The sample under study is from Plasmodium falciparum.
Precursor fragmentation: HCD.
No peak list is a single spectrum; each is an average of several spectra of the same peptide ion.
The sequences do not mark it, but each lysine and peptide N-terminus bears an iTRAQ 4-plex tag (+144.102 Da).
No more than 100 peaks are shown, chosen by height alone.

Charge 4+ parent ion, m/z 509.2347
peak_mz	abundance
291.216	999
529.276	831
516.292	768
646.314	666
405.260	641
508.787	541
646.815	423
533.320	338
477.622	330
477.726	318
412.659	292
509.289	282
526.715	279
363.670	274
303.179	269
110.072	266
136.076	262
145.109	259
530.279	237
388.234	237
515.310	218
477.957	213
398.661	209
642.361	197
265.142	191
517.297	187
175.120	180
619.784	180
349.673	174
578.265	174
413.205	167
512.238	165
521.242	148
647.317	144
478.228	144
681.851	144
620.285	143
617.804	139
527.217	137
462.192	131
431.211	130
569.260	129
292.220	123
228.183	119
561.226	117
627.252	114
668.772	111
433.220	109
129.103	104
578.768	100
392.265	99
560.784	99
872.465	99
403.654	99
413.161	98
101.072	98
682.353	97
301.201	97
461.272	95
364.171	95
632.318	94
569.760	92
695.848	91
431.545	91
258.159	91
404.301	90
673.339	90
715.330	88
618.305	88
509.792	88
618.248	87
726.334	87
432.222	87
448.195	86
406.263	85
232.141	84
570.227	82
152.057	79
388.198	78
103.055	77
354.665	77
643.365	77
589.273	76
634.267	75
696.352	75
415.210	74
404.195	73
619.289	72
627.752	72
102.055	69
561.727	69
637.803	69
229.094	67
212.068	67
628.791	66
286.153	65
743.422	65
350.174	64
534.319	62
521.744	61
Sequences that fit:
* SS(ph)SNSHVESNTFQNK	50%
* SSS(ph)NSHVESNTFQNK	25%
* SSSNS(ph)HVESNTFQNK	15%
* S(ph)SSNSHVESNTFQNK	10%
These differ only in where the modification sits.
Fragment annotation under the best match:
mz,ion
291.216,y1
405.260,y2
533.320,y3
232.141,b1
412.659,b6 2+
462.192,b7 2+
526.715,b8 2+
570.227,b9 2+
627.252,b10 2+
388.234,y2-NH3
515.310,y3-H2O
516.292,y3-NH3
388.198,b3-H3PO4
589.273,b5-H3PO4
726.334,b6-H3PO4
363.670,b6-H3PO4 2+
403.654,b6-H2O 2+
413.205,b7-H3PO4 2+
477.726,b8-H3PO4 2+
521.242,b9-H3PO4 2+
561.226,b9-H2O 2+
578.265,b10-H3PO4 2+
618.248,b10-H2O 2+
628.791,b11-H3PO4 2+
668.772,b11-H2O 2+
101.072,immonium Q
102.055,immonium E
110.072,immonium H
145.109,cleaved tag
292.220,y1 iso1
364.171,b6-H3PO4 2+ iso1
406.263,y2 iso1
413.161,b6 2+ iso1
478.228,b8-H3PO4 2+ iso1
517.297,y3-NH3 iso1
521.744,b9-H3PO4 2+ iso1
527.217,b8 2+ iso1
534.319,y3 iso1
561.727,b9-H2O 2+ iso1
578.768,b10-H3PO4 2+ iso1
627.752,b10 2+ iso1